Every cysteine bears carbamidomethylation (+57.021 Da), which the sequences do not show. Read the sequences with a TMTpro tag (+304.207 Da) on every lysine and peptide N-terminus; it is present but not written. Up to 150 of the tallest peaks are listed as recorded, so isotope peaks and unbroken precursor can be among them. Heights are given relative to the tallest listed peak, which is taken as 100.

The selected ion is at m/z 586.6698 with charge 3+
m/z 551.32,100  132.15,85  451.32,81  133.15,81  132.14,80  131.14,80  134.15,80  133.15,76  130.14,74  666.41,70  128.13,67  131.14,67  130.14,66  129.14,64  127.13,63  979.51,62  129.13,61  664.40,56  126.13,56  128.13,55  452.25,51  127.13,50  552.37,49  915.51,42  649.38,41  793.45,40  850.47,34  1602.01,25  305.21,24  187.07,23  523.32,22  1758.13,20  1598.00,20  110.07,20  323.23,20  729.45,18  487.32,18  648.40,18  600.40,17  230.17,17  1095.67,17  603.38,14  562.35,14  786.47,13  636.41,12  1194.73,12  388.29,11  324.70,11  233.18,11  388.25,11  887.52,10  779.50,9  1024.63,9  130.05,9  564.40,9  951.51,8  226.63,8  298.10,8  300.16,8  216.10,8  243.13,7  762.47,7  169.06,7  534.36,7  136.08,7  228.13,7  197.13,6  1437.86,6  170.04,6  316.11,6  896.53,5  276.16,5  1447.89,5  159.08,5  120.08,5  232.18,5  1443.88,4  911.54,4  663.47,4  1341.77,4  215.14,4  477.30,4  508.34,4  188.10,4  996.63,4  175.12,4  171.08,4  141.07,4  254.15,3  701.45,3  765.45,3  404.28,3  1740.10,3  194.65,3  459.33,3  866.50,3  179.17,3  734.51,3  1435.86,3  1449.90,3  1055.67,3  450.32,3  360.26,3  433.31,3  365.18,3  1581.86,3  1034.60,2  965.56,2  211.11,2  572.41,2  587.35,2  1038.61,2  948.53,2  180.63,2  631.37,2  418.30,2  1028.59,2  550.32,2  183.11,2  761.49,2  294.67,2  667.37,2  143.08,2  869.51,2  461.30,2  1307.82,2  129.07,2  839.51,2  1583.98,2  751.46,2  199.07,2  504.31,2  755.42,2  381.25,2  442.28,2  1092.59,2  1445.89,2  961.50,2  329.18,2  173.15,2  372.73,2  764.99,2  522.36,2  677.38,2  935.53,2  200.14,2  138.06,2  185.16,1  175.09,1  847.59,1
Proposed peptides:
1) M[Oxidation]VLEGEINTK | high, 99%
Modified residues: oxidation on M1; Molecular formula: C64[13C]14H134N14[15N]4O24S; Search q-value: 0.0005; Protein match: Alpha-aminoadipic semialdehyde synthase, mitochondrial-like (LOC103060009, A0A9F2RAG2); Protein's organism: Python bivittatus; Precursor neutral mass: 1756.988 Da; Order taken from the database: none
Peak labels: [(451.32, "y1"), (552.37, "y2"), (666.41, "y3"), (779.50, "y4"), (965.56, "y6"), (452.25, "b1"), (551.32, "b2"), (664.40, "b3"), (793.45, "b4"), (850.47, "b5"), (979.51, "b6"), (1092.59, "b7"), (433.31, "y1-H2O"), (534.36, "y2-H2O"), (648.40, "y3-H2O"), (649.38, "y3-NH3"), (324.70, "y3-H2O^2+"), (761.49, "y4-H2O"), (762.47, "y4-NH3"), (381.25, "y4-H2O^2+"), (948.53, "y6-NH3"), (487.32, "b2-CH4SO"), (600.40, "b3-CH4SO"), (729.45, "b4-CH4SO"), (786.47, "b5-CH4SO"), (915.51, "b6-CH4SO"), (961.50, "b6-H2O"), (1028.59, "b7-CH4SO"), (523.32, "a2"), (636.41, "a3"), (765.45, "a4"), (951.51, "a6"), (159.08, "int(EG-CO)"), (169.06, "int(EG-H2O)"), (187.07, "int(EG)"), (188.10, "int(NT-CO)"), (200.14, "int(IN-CO)"), (215.14, "int(LE-CO)"), (216.10, "int(NT)"), (228.13, "int(IN)"), (243.13, "int(LE)"), (298.10, "int(EGE-H2O)"), (300.16, "int(LEG)"), (316.11, "int(EGE)"), (329.18, "int(INT)"), (305.21, "cleaved tag"), (126.13, "tag reporter"), (127.13, "tag reporter"), (127.13, "tag reporter"), (128.13, "tag reporter"), (128.13, "tag reporter"), (129.13, "tag reporter"), (129.14, "tag reporter"), (130.14, "tag reporter"), (130.14, "tag reporter"), (131.14, "tag reporter"), (131.14, "tag reporter"), (132.14, "tag reporter"), (132.15, "tag reporter"), (133.15, "tag reporter"), (133.15, "tag reporter"), (134.15, "tag reporter")]

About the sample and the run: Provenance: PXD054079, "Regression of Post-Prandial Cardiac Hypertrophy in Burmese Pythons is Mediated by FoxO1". The sample derives from Python bivittatus. Experimental condition: material: heart ventricle tissue; mixed: pooled feeding timepoints (TMT multiplex). Protease used: trypsin. The instrument was Q Exactive HF-X. Fragment m/z values are singly charged equivalents where a charge could be assigned, and as recorded otherwise.